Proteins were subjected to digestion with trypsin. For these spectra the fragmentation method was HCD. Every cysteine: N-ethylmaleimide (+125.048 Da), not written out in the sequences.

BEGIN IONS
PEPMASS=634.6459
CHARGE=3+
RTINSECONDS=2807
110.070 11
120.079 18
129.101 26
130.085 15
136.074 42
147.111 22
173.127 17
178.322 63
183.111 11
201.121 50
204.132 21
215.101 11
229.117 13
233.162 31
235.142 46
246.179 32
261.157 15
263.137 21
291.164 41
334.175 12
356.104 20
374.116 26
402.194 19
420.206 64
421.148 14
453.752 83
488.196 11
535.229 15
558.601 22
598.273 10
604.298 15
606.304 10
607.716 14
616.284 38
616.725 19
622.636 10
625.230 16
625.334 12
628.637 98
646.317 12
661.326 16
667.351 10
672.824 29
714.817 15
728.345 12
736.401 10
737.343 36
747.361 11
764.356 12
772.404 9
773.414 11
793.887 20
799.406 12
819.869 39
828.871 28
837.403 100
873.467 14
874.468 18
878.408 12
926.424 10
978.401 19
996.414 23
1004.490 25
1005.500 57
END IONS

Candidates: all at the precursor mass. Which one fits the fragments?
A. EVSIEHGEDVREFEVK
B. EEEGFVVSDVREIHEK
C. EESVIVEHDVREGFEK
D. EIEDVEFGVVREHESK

A, that is, EVSIEHGEDVREFEVK. b and y ions matched in the spectrum: 13 for A, 2 for B, 3 for C and 2 for D.

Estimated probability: 0.99
Fragment assignments: immonium H = 110.070; immonium F = 120.079; y1-H2O = 129.101; y1-NH3 = 130.085; y1 = 147.111; a2 = 201.121; int. DV = 215.101; b2 = 229.117; y2 = 246.179; y7++ = 453.752; y14+++ = 558.601; y10++ = 604.298; precursor-H2O+++ = 628.637; y11++ = 672.824; y12-H2O++ = 728.345; y12++ = 737.343; b13++ = 764.356; y13++ = 793.887; b14-H2O++ = 819.869; b14++ = 828.871; y14++ = 837.403; b15++ = 878.408; b9-H2O = 978.401; b9 = 996.414; y8-NH3 = 1004.490